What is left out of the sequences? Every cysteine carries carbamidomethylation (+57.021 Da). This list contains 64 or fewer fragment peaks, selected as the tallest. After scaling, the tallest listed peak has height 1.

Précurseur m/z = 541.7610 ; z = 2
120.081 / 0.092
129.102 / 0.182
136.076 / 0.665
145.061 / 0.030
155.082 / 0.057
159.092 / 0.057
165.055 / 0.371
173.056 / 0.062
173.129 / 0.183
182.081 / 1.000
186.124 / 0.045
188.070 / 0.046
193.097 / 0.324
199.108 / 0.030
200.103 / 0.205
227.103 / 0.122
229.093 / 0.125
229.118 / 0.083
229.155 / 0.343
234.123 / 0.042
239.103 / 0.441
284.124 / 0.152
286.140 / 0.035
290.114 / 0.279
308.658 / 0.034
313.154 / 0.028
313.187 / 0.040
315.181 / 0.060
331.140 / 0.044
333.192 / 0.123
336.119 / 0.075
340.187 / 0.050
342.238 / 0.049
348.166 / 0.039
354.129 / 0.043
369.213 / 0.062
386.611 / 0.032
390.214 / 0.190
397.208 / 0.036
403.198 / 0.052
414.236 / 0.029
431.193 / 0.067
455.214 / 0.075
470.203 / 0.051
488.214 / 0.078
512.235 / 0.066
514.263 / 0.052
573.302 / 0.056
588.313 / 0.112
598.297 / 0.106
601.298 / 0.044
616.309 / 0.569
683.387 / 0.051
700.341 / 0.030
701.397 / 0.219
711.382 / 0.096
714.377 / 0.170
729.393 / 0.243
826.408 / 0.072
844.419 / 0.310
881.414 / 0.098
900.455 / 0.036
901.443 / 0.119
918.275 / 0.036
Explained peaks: 182.081 y1; 239.103 y2; 354.129 y3; 186.124 b2; 333.192 b3; 390.214 b4; 616.309 b6; 308.658 b6++; 729.393 b7; 844.419 b8; 901.443 b9; 336.119 y3-H2O; 315.181 b3-H2O; 598.297 b6-H2O; 711.382 b7-H2O; 826.408 b8-H2O; 588.313 a6; 701.397 a7; 145.061 int DG-CO; 155.082 int GP; 173.056 int DG; 199.108 int PE-CO; 227.103 int PE; 229.118 int ID; 284.124 int GPE; 286.140 int IDG; 340.187 int PEI; 397.208 int GPEI; 431.193 int FGPE; 455.214 int PEID; 512.235 int PEIDG; 120.081 immonium F; 136.076 immonium Y
Proposed sequence: KGFGPEIDGY
Confidence in the match: 99%
Close rivals: n/a
Mods: none | Chemical formula: C50H71N11O16 | Calculated mass: 1081.5080 Da | Precursor error: -0.5 ppm | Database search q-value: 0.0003 | From protein: Protein-tyrosine-phosphatase (CELE_Y69A2AR.19, Q95XJ2) | Order not fixed by the main ion series: K1-G2, P5-E6

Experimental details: The sample comes from Caenorhabditis elegans. The sample: strain: syp-4::ha(ie29); gfp::cosa-1(meIs8); genotype: HA-tagged SYP-4, GFP-tagged COSA-1; material: meiotic nuclei from germline; time: young adult (48 hours after L1); medium: peptone-enriched nematode growth medium with E. coli OP50; treatment: bait: anti-HA antibody (SYP-4::HA); extract: anti-HA immunoprecipitation, in-gel digestion. Protease used: chymotrypsin.